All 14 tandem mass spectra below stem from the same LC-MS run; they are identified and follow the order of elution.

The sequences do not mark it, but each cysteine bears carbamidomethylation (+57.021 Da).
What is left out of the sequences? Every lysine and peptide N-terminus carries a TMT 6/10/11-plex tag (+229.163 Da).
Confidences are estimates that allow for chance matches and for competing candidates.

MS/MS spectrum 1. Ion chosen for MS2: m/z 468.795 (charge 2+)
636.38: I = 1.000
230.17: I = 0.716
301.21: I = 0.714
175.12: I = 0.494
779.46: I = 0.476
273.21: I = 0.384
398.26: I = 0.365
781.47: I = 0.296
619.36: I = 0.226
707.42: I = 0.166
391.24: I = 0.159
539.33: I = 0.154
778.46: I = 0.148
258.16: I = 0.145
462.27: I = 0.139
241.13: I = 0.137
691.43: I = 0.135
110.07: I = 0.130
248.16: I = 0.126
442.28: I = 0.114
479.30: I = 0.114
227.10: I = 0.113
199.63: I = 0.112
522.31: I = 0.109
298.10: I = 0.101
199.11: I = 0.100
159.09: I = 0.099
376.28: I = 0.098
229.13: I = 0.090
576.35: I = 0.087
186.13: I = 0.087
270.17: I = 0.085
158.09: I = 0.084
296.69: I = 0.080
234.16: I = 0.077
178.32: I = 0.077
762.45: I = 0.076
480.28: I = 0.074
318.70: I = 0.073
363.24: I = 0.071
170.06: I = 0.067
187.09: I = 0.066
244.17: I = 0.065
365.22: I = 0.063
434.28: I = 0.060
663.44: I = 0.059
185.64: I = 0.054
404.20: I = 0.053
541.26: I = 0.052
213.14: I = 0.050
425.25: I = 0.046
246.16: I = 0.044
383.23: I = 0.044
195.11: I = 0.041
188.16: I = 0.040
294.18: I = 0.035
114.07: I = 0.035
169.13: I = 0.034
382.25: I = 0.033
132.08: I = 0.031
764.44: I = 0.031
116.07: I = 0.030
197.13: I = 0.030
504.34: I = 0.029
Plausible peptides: {"APPPVAR": 0.95}
Fragment matches: 158.09 y1-NH3; 169.13 internal PV-CO; 175.12 y1; 195.11 internal PP; 197.13 internal PV; 229.13 y2-NH3; 230.17 intact tag; 246.16 y2; 270.17 y5^2; 273.21 a1; 294.18 internal PPV; 301.21 b1; 318.70 y6^2; 365.22 internal PPVA; 391.24 internal PPPV; 398.26 b2; 425.25 y4-NH3; 442.28 y4; 462.27 internal PPPVA; 522.31 y5-NH3; 539.33 y5; 619.36 y6-NH3; 636.38 y6; 663.44 a5; 691.43 b5

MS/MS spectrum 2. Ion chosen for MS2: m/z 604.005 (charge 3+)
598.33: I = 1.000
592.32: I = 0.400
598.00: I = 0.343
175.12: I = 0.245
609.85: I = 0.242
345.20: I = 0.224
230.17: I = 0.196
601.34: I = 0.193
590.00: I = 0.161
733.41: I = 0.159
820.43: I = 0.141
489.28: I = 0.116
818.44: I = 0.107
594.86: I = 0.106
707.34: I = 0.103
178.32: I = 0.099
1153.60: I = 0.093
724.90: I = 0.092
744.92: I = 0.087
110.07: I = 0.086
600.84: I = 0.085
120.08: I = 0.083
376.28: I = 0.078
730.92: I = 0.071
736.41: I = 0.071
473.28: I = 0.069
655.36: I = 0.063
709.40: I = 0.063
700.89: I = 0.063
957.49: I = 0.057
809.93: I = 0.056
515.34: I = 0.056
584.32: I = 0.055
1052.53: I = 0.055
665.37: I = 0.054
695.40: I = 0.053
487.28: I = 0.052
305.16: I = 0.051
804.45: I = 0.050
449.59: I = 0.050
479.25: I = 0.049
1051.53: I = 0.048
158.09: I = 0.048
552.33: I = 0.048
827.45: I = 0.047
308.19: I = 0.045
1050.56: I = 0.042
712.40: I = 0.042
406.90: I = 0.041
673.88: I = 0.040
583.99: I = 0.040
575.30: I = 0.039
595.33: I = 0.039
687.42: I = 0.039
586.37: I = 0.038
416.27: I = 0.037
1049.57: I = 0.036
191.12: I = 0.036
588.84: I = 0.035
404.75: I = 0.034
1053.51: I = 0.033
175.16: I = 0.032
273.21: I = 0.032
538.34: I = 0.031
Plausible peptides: {"DRRPVHLDQAAFR": 0.99}
Fragment matches: 110.07 imm H; 120.08 imm F; 158.09 y1-NH3; 175.12 y1; 230.17 intact tag; 305.16 y2-NH3; 345.20 b1; 479.25 y8^2; 487.28 b6-NH3^2; 489.28 y12^3; 552.33 b7^2; 575.30 y5-NH3; 592.32 y5; 598.00 precursor-H2O^3; 598.33 precursor-NH3^3; 600.84 b8-H2O^2; 601.34 b8-NH3^2; 609.85 b8^2; 655.36 y11^2; 665.37 b9-NH3^2; 673.88 b9^2; 700.89 b10-NH3^2; 707.34 y6; 709.40 b10^2; 724.90 y12-NH3^2; 733.41 y12^2; 736.41 b11-NH3^2; 744.92 b11^2; 809.93 b12-NH3^2; 818.44 b12^2; 820.43 y7; 957.49 y8; 1153.60 y10

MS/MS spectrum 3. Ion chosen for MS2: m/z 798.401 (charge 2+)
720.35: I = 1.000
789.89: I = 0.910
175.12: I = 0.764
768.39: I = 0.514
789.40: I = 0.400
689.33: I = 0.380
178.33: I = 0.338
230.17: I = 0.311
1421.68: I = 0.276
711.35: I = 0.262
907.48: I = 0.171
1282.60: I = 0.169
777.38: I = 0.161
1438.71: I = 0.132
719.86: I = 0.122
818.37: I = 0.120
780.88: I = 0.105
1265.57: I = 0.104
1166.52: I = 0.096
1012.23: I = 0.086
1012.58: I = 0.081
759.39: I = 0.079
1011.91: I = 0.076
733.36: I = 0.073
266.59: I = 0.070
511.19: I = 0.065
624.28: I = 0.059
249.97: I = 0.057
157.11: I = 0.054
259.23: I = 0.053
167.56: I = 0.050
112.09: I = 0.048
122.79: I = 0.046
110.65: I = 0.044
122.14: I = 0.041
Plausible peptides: {"GGETDEFSNVRR": 0.90}
Fragment matches: 112.09 imm R-NH3; 157.11 y1-H2O; 175.12 y1; 230.17 intact tag; 689.33 b5; 711.35 b11^2; 789.40 precursor-H2O^2; 789.89 precursor-NH3^2; 818.37 b6; 907.48 y7; 1166.52 b9; 1265.57 b10; 1421.68 b11

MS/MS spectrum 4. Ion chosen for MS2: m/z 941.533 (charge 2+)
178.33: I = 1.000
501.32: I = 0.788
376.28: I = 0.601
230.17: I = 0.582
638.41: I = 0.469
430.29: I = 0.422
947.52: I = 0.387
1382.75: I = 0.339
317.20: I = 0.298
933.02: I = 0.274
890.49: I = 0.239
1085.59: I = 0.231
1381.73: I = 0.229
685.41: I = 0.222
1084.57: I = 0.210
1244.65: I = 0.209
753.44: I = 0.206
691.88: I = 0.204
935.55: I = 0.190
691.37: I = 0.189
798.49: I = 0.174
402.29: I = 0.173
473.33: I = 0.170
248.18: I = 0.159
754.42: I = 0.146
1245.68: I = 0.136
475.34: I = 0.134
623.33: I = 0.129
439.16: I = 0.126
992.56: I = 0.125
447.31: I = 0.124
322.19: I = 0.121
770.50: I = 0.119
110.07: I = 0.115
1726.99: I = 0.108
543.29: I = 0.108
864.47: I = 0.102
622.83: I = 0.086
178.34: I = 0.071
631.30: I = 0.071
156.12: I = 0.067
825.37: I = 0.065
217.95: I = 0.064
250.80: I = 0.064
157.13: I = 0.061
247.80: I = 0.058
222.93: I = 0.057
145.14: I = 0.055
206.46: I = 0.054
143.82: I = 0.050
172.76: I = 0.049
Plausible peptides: {"SLAPSIHGHDYVK": 0.99}
Fragment matches: 110.07 imm H; 230.17 intact tag; 317.20 b1; 376.28 y1; 402.29 a2; 430.29 b2; 473.33 a3; 475.34 y2; 501.32 b3; 622.83 b10^2; 623.33 b10^2+i; 638.41 y3; 685.41 b5; 691.37 y10^2; 691.88 y10^2+i; 753.44 y4; 770.50 a6; 798.49 b6; 890.49 y5; 933.02 precursor-NH3^2; 935.55 b7; 947.52 y6; 1084.57 y7; 1085.59 y7+i; 1244.65 b10; 1381.73 y10

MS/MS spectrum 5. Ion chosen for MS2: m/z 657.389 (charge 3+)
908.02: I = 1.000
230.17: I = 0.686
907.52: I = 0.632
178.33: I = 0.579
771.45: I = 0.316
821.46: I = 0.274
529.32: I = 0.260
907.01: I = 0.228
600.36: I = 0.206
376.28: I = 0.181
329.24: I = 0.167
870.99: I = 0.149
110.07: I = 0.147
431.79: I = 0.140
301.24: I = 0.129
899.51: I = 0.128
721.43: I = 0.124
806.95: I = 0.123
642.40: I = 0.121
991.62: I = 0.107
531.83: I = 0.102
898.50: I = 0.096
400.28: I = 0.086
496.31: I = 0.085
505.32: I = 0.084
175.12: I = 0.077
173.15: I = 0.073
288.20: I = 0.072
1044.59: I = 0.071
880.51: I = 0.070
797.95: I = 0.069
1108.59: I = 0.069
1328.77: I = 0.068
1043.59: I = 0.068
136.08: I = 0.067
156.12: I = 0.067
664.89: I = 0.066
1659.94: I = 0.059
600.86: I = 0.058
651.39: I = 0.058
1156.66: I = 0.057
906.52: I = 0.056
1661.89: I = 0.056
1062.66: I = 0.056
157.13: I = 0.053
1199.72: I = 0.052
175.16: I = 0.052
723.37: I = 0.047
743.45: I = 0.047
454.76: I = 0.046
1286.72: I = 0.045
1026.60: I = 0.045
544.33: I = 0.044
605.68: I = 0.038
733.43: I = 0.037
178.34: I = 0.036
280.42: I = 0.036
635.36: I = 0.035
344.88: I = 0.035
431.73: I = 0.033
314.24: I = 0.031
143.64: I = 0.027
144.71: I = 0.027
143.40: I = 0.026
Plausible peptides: {"VAEIEHAEKEK": 0.99}
Fragment matches: 110.07 imm H; 230.17 intact tag; 301.24 a1; 329.24 b1; 376.28 y1; 400.28 b2; 431.79 y3^2; 454.76 b6^2; 496.31 y4^2; 505.32 y2; 529.32 b3; 531.83 y5^2; 600.36 y6^2; 642.40 b4; 651.39 precursor-H2O^3; 664.89 y7^2; 721.43 y8^2; 733.43 b9^2; 771.45 b5; 797.95 b10^2; 821.46 y10^2; 991.62 y4; 1062.66 y5; 1108.59 b8; 1199.72 y6; 1328.77 y7

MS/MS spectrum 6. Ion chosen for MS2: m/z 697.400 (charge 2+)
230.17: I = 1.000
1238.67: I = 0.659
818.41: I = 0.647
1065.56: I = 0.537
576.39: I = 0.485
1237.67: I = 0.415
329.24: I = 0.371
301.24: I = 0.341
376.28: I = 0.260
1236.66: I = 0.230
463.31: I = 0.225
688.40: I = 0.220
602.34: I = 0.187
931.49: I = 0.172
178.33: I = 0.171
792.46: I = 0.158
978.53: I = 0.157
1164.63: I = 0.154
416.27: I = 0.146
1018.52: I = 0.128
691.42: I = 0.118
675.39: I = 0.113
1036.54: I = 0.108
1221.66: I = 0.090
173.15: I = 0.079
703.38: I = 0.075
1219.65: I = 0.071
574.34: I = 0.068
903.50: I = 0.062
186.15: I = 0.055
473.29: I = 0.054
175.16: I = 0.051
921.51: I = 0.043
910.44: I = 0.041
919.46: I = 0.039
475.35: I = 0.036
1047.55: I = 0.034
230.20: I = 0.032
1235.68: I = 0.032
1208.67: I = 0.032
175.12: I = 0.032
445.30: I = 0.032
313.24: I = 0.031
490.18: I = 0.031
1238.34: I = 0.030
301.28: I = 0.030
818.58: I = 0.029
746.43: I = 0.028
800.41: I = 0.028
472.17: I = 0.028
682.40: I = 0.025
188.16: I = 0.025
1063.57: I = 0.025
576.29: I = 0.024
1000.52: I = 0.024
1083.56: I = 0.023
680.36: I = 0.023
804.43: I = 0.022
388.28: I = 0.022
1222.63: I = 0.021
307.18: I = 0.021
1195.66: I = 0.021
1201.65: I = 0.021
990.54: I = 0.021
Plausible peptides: {"VSGETDLSK": 0.99}
Fragment matches: 230.17 intact tag; 301.24 a1; 329.24 b1; 376.28 y1; 416.27 b2; 445.30 a3; 463.31 y2; 473.29 b3; 574.34 a4; 576.39 y3; 602.34 b4; 675.39 a5; 688.40 precursor-H2O^2; 691.42 y4; 703.38 b5; 792.46 y5; 800.41 b6-H2O; 818.41 b6; 903.50 y6-H2O; 921.51 y6; 931.49 b7; 978.53 y7; 1000.52 b8-H2O; 1018.52 b8; 1047.55 y8-H2O; 1065.56 y8

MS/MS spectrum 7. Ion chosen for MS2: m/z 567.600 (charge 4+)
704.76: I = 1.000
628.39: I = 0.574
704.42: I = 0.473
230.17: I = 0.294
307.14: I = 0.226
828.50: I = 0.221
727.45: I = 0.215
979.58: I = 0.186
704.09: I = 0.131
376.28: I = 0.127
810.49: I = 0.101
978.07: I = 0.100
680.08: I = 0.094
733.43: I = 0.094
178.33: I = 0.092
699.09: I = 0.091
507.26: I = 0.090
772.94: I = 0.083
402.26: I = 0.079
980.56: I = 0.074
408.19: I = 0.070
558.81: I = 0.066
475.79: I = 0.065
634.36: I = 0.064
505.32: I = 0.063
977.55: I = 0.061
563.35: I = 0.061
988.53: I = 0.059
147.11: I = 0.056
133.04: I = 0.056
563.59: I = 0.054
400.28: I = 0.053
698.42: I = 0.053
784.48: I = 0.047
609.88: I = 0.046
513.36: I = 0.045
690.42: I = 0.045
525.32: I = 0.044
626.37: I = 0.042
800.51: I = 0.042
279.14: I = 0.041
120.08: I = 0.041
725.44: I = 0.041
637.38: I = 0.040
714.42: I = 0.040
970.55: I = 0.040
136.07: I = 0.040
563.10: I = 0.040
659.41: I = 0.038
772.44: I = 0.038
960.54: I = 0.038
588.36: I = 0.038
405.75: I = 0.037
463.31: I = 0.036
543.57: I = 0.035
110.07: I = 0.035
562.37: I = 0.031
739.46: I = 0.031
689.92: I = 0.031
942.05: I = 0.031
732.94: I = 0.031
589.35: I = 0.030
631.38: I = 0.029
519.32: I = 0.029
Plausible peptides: {"SKEFVQKVEEK": 0.90}
Fragment matches: 120.08 imm F; 230.17 intact tag; 376.28 y1; 402.26 b3^2; 475.79 b4^2; 505.32 y2; 525.32 b5^2; 563.10 precursor-H2O^4; 563.35 precursor-NH3^4; 563.59 precursor-NH3^4+i; 588.36 b9^3; 589.35 b6^2; 609.88 y6^2; 631.38 b10^3; 634.36 y3; 659.41 y7^2; 732.94 y8^2; 733.43 y4

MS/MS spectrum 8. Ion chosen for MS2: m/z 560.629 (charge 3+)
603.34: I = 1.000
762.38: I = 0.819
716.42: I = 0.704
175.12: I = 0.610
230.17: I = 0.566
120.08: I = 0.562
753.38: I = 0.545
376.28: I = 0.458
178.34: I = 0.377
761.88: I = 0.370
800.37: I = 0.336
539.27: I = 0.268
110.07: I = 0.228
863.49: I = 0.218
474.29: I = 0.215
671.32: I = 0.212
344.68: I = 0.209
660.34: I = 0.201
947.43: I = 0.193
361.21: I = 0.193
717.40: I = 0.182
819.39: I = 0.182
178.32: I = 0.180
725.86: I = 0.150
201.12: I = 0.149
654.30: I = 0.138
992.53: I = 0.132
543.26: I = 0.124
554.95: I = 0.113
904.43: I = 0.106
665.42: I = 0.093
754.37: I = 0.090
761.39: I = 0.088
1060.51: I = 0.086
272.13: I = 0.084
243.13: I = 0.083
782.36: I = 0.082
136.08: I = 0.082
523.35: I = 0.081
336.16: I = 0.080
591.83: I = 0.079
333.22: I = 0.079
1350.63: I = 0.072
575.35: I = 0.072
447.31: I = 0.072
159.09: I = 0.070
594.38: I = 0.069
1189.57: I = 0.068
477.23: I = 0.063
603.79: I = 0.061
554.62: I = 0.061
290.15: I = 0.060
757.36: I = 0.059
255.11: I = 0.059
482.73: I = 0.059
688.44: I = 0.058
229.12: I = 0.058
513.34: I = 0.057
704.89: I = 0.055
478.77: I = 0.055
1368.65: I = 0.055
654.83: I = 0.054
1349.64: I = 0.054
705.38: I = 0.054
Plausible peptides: {"MLELFEQNRDR": 0.99}
Fragment matches: 120.08 imm F; 175.12 y1; 230.17 intact tag; 243.13 internal LE; 272.13 y2-H2O; 290.15 y2; 333.22 a1; 336.16 y5-NH3^2; 344.68 y5^2; 361.21 b1; 474.29 b2; 482.73 y7^2; 539.27 y8^2; 543.26 y4-NH3; 554.62 precursor-H2O^3; 554.95 precursor-NH3^3; 575.35 a3; 603.34 b3; 603.79 y9^2; 660.34 y10^2; 671.32 y5-NH3; 716.42 b4; 753.38 b10^2; 800.37 y6-NH3; 863.49 b5; 947.43 y7-NH3; 992.53 b6; 1060.51 y8-NH3

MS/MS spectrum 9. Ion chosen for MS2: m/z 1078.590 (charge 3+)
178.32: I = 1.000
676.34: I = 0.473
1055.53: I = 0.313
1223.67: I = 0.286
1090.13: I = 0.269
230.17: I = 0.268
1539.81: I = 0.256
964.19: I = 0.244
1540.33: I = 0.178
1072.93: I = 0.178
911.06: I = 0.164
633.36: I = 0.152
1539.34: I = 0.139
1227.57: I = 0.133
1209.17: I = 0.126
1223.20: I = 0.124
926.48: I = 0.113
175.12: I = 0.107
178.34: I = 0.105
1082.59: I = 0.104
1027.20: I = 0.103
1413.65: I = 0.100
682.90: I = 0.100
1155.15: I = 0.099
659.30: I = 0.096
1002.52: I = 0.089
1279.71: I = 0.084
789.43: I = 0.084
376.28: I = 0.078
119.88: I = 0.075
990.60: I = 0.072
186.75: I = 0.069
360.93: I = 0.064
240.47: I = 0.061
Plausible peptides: {"DKGEYTLVVKWGDEHIPGSPYR": 0.90}
Fragment matches: 175.12 y1; 230.17 intact tag; 633.36 b7^2; 659.30 y6-NH3; 676.34 y6; 682.90 b8^2; 789.43 y7; 911.06 b10^2; 926.48 y8; 1055.53 y9; 1072.93 precursor-NH3^3; 1090.13 b13^2; 1227.57 y11; 1279.71 b16^2; 1413.65 y12

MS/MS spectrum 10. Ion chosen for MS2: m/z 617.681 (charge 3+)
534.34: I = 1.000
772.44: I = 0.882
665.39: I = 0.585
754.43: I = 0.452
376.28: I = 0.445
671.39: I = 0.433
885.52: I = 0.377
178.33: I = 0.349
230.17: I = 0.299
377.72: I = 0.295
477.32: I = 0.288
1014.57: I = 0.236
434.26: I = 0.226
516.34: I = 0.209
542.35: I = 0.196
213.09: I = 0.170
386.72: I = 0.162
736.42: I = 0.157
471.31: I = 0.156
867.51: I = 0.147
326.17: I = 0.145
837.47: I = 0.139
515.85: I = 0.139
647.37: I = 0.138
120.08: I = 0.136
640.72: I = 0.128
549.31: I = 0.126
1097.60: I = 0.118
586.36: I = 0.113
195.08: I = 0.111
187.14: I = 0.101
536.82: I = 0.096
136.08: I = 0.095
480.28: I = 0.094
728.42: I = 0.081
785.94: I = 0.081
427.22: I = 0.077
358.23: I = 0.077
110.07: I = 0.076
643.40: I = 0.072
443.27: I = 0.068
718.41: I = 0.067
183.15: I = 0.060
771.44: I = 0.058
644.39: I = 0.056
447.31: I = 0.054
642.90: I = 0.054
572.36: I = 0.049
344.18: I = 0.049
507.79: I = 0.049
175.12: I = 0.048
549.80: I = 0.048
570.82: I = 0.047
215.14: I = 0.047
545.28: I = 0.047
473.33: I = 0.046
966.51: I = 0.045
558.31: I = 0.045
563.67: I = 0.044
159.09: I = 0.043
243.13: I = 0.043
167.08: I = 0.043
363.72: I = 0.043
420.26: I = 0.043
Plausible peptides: {"QLAETLETAMGTK": 0.99}
Fragment matches: 187.14 internal TL-CO; 215.14 internal TL; 230.17 intact tag; 243.13 internal LE; 326.17 internal ETL-H2O; 344.18 internal ETL; 358.23 b1; 376.28 y1; 471.31 b2; 477.32 y2; 516.34 y3-H2O; 534.34 y3; 542.35 b3; 643.40 a4; 647.37 y4-H2O; 665.39 y4; 671.39 b4; 718.41 y5-H2O; 736.42 y5; 754.43 b5-H2O; 772.44 b5; 837.47 y6; 867.51 b6-H2O; 885.52 b6; 966.51 y7; 1014.57 b7; 1097.60 b8-H2O

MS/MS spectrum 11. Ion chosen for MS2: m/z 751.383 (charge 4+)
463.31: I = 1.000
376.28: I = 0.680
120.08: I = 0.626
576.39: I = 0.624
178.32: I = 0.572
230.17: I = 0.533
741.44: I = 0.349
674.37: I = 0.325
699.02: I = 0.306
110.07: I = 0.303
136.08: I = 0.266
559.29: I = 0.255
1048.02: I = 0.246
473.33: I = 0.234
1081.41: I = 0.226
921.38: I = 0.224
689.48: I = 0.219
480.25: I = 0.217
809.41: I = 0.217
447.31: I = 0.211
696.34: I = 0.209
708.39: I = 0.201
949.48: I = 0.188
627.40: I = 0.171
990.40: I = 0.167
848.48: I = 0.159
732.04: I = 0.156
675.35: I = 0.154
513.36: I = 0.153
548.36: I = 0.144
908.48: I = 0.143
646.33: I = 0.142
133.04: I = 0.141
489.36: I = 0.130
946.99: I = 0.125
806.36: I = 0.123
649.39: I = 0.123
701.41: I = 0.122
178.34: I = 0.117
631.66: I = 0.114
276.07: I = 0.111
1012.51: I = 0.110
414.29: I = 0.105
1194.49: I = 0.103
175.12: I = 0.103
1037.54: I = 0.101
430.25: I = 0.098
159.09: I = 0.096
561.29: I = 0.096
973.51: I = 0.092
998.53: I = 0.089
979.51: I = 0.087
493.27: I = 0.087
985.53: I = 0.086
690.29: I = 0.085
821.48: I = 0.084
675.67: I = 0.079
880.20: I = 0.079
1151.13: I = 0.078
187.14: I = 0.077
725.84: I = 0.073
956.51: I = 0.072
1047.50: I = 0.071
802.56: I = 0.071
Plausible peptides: {"KMEDEMDRLATNMAVITDFSAR": 0.90}
Fragment matches: 120.08 imm F; 175.12 y1; 230.17 intact tag; 480.25 y4; 631.66 b12^3; 675.35 b13^3; 696.34 y6; 699.02 b14^3; 732.04 b15^3; 809.41 y7; 908.48 y8; 946.99 b12^2; 979.51 y9; 1012.51 b13^2; 1048.02 b14^2

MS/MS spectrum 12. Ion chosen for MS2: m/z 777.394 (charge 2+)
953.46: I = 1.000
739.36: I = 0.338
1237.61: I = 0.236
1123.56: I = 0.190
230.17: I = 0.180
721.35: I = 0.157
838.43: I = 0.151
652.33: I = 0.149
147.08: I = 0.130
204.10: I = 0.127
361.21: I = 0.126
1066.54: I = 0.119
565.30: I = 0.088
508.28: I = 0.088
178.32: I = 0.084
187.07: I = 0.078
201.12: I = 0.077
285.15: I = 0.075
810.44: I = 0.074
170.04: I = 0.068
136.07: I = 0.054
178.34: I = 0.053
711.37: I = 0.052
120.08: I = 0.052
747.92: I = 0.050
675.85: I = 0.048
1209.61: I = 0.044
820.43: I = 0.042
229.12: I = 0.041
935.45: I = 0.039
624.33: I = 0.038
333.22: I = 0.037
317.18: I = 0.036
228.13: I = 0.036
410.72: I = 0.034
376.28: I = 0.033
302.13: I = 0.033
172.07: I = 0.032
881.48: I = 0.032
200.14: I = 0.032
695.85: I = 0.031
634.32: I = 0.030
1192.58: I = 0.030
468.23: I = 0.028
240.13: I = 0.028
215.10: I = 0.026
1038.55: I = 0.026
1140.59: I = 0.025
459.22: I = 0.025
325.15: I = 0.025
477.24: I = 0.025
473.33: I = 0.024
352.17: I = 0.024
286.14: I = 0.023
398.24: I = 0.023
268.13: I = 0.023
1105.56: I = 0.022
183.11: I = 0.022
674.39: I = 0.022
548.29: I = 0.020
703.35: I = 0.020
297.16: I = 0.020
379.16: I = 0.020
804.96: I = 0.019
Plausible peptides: {"MFGSSVDLGNLGQ": 0.99}
Fragment matches: 120.08 imm F; 147.08 y1; 172.07 internal GN; 187.07 y2-NH3; 200.14 internal NL-CO; 201.12 internal DL-CO; 204.10 y2; 215.10 internal VD; 228.13 internal NL; 229.12 internal DL; 230.17 intact tag; 285.15 internal LGN; 286.14 internal DLG; 302.13 internal SVD; 317.18 y3; 333.22 a1; 361.21 b1; 379.16 internal FGSS; 398.24 internal LGNL; 508.28 b2; 565.30 b3; 624.33 a4; 634.32 b4-H2O; 652.33 b4; 711.37 a5; 721.35 b5-H2O; 739.36 b5; 810.44 a6; 820.43 b6-H2O; 838.43 b6; 935.45 b7-H2O; 953.46 b7; 1038.55 a8; 1066.54 b8; 1105.56 b9-H2O; 1123.56 b9; 1209.61 a10; 1237.61 b10

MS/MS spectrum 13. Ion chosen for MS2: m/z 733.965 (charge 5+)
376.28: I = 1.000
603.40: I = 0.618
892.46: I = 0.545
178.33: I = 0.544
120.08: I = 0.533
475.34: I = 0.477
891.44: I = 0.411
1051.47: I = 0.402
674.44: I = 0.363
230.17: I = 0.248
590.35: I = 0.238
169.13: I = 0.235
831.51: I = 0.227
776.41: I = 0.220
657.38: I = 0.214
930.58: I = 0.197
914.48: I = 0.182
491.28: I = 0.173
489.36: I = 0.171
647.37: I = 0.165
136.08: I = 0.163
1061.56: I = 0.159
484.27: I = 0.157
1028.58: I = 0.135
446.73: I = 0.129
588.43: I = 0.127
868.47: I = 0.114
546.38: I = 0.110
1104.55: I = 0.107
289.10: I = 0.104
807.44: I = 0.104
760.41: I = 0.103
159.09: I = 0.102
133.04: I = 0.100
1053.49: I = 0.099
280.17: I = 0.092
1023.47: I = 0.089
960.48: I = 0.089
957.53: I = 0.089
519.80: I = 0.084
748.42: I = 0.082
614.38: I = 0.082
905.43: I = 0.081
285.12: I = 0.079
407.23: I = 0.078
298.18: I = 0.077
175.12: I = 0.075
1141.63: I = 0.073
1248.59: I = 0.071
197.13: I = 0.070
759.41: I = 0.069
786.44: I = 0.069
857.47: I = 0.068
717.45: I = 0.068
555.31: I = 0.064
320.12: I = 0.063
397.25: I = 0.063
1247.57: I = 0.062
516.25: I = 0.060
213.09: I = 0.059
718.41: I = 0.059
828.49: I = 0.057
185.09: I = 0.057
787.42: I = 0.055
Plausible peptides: {"FNVGEDCPVFDGLFEFCQLSTGGSVAGAVK": 0.90}
Fragment matches: 120.08 imm F; 133.04 imm C(cam); 169.13 internal PV-CO; 197.13 internal PV; 230.17 intact tag; 289.10 internal CQ; 320.12 internal FDG; 376.28 y1; 475.34 y2; 491.28 b2; 516.25 internal PVFDG; 546.38 y3; 590.35 b3; 603.40 y4; 647.37 b4; 674.44 y5; 748.42 a5; 776.41 b5; 891.44 b6; 1051.47 b7

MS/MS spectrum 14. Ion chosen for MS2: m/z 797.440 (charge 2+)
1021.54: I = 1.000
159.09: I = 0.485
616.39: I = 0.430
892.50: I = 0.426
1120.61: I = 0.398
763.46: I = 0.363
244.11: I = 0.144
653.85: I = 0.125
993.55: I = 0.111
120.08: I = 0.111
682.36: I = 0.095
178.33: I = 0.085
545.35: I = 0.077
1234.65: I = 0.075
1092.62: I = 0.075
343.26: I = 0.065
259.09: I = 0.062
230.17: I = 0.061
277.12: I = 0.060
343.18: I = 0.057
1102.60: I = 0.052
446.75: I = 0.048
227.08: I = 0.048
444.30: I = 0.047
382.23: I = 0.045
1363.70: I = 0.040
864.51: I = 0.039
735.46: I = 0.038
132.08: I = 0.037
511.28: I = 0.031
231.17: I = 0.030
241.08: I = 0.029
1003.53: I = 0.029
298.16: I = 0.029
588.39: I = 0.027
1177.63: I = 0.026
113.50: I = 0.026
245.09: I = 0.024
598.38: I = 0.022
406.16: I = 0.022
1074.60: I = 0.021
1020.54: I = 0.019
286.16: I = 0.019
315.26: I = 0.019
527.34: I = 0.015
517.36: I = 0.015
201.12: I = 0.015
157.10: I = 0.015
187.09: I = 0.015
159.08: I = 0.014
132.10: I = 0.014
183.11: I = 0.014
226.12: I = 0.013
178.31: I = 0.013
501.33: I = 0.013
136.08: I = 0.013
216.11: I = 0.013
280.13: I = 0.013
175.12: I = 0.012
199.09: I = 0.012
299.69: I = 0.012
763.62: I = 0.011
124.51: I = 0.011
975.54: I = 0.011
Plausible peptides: {"LTTAFEEVWGVI": 0.99}
Fragment matches: 120.08 imm F; 132.10 y1; 157.10 internal GV; 159.09 imm W; 216.11 internal WG-CO; 230.17 intact tag; 231.17 y2; 241.08 internal EE-H2O; 244.11 internal WG; 259.09 internal EE; 277.12 internal FE; 286.16 internal VW; 315.26 a1; 343.18 internal VWG; 343.26 b1; 406.16 internal FEE; 444.30 b2; 517.36 a3; 527.34 b3-H2O; 545.35 b3; 588.39 a4; 598.38 b4-H2O; 616.39 b4; 735.46 a5; 763.46 b5; 864.51 a6; 892.50 b6; 993.55 a7; 1003.53 b7-H2O; 1021.54 b7; 1092.62 a8; 1102.60 b8-H2O; 1120.61 b8; 1363.70 b10

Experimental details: Sample species: Homo sapiens. Sample conditions: material: cultured cells. For digestion, trypsin was used. The peptide ions were fragmented by HCD; the mass spectrometer was Orbitrap Fusion Lumos.